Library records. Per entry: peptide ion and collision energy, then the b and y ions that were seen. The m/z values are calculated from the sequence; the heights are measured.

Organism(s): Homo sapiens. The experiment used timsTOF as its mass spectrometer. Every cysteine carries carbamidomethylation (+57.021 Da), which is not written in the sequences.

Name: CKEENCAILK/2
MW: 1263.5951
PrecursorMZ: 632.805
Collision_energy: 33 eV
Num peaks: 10
260.197 100 y2+
418.175 70 b3+
547.218 54 b4+
604.349 75 y5+
718.392 36 y6+
847.434 48 y7+
892.329 42 b7+
976.477 56 y8+
1005.413 94 b8+
1118.497 35 b9+

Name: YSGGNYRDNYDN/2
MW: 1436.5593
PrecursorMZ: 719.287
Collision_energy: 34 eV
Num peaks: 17
248.088 51 y2+
251.103 32 b2+
308.124 53 b3+
411.151 48 y3+
479.188 53 b5+
642.252 13 b6+
796.322 68 y6+
798.353 25 b7+
913.380 31 b8+
959.385 35 y7+
1027.423 100 b9+
1073.428 24 y8+
1130.450 25 y9+
1187.471 41 y10+
1190.486 79 b10+
1274.503 19 y11+
1305.513 21 b11+

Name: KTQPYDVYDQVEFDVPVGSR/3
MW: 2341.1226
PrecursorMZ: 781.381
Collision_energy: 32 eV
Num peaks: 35
258.150 6 y5++
319.172 27 y3+
358.208 17 b3+
418.241 30 y4+
455.261 10 b4+
498.245 10 b8++
503.254 35 y9++
515.294 54 y5+
552.788 29 y10++
555.759 32 b9++
614.362 42 y6+
616.817 23 y11++
618.325 11 b5+
619.788 59 b10++
669.322 100 b11++
729.389 24 y7+
733.352 32 b6+
733.844 44 b12++
805.396 12 y14++
807.378 18 b13++
832.420 13 b7+
864.891 31 b14++
876.457 43 y8+
914.425 20 b15++
944.442 16 y16++
992.968 23 y17++
995.483 20 b8+
1005.500 39 y9+
1056.997 25 y18++
1104.568 9 y10+
1107.521 7 y19++
1110.510 10 b9+
1238.569 8 b10+
1337.637 14 b11+
1466.680 5 b12+

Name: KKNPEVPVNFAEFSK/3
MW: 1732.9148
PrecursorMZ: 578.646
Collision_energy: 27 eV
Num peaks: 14
348.706 87 b6++
397.232 48 b7++
446.766 100 b8++
519.766 47 y9++
581.293 45 y5+
682.348 71 y12++
696.404 49 b6+
728.361 23 y6+
739.370 50 y13++
794.412 78 b14++
842.404 56 y7+
892.525 45 b8+
941.473 29 y8+
1038.526 31 y9+